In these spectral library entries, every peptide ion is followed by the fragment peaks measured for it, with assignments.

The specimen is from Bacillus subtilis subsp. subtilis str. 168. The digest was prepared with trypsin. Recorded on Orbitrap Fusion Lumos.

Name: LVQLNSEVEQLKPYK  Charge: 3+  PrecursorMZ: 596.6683
129.102	7	y1-H2O
173.128	30	?
178.281	28	?
185.165	78	a2
199.071	16	?
201.123	16	?
212.103	6	?
213.160	38	b2
228.134	10	?
261.090	7	?
341.219	17	b3
355.070	10	?
356.070	11	?
357.068	20	?
407.229	21	y3
426.241	9	?
439.746	33	?
440.238	8	?
448.751	39	?
466.769	6	?
475.283	23	?
475.775	11	?
489.280	33	?
489.772	6	?
498.286	11	?
519.947	21	?
523.791	24	?
524.283	17	?
525.951	22	y13+++
532.796	27	?
535.324	7	y4
538.778	20	?
539.270	6	?
547.783	20	?
574.314	9	?
579.308	7	?
584.351	16	?
588.312	34	?
588.804	18	?
591.646	14	?
610.829	11	y10++
643.838	9	?
648.407	7	y5
667.851	21	y11++
678.367	9	?
700.381	14	?
724.393	31	y12++
724.895	31	y12++ M+1
756.923	11	?
779.417	17	y13-H2O++
779.913	25	y13-NH3++
782.415	12	?
788.422	100	y13++
795.447	19	?
837.957	12	y14++
864.469	9	?
878.484	20	?
896.495	25	?
905.508	8	y7
993.511	13	?
995.563	12	?
1064.584	14	?
1076.547	13	?
1094.558	13	?
Conf.: 0.99

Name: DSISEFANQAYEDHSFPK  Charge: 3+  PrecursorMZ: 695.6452
120.081	5	imm. F
129.102	6	y1-H2O
136.076	5	imm. Y
157.133	8	?
175.071	9	a2
178.277	5	?
178.281	37	?
185.128	5	?
185.165	17	?
203.066	11	b2
213.160	7	?
217.081	5	internal SE
244.165	7	y2
270.145	7	?
288.155	4	a3
298.139	30	b3-H2O
316.151	7	b3
385.136	5	?
403.182	5	b4
514.214	7	b5-H2O
565.954	5	?
566.624	7	?
568.976	4	?
627.809	4	?
628.292	13	y16+++
633.602	4	?
668.303	5	y11++
683.346	4	?
689.643	4	p-H2O+++
689.678	6	?
689.975	10	p-NH3+++
703.821	10	y12++
704.322	13	y12++ M+1
739.890	5	?
765.610	7	?
777.354	30	y13++
777.856	34	y13++ M+1
784.035	5	?
784.411	10	?
816.392	9	?
817.445	6	?
841.876	27	y14++
848.428	16	?
852.462	4	?
854.792	6	?
859.396	4	y7
865.757	5	?
876.885	12	y15-NH3++
878.941	4	?
879.445	6	?
885.391	82	y15++
885.893	100	y15++ M+1
902.759	4	?
917.979	8	?
923.441	5	?
935.486	4	?
935.985	20	?
940.788	4	?
941.935	11	y16++
972.425	4	?
1022.459	8	y8
1026.817	6	?
1093.495	7	y9
1336.593	4	?
Conf.: 0.99

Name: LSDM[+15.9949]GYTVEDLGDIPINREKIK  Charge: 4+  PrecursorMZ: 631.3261
120.081	4	?
129.102	4	y1-H2O
178.280	40	?
197.128	6	?
201.123	13	b2
215.139	4	?
229.118	6	internal VE
233.165	8	?
244.165	5	?
245.077	5	internal ED
260.197	4	y2
261.160	7	?
383.658	5	?
392.663	4	?
433.192	9	?
445.193	7	internal TVED
463.184	6	b4
465.949	7	y12+++
499.311	15	y8++
506.718	7	?
527.612	7	?
541.636	4	?
555.853	16	y9++
564.231	7	?
580.663	5	?
611.768	4	?
613.367	14	y10++
620.774	5	?
622.816	4	?
627.074	5	p-NH3++++
627.325	5	p-NH3++++ M+1
633.372	4	?
637.825	6	?
641.877	100	y11++
666.842	4	?
683.270	13	b6
694.365	6	?
698.419	17	y12++
698.921	19	y12++ M+1
723.378	4	?
723.415	4	?
751.375	4	?
755.933	36	y13++
756.435	36	y13++ M+1
758.886	10	?
766.306	13	b7-H2O
782.422	5	?
784.317	14	b7
790.913	16	?
792.415	4	?
799.855	3	?
811.447	4	y14-H2O++
811.949	9	?
815.430	8	?
815.931	18	?
819.405	4	?
820.454	52	y14++
865.375	6	b8-H2O
869.986	4	y15++
882.445	4	?
883.386	15	b8
997.614	8	y8
1127.455	18	b10
1737.203	4	?
Conf.: 0.99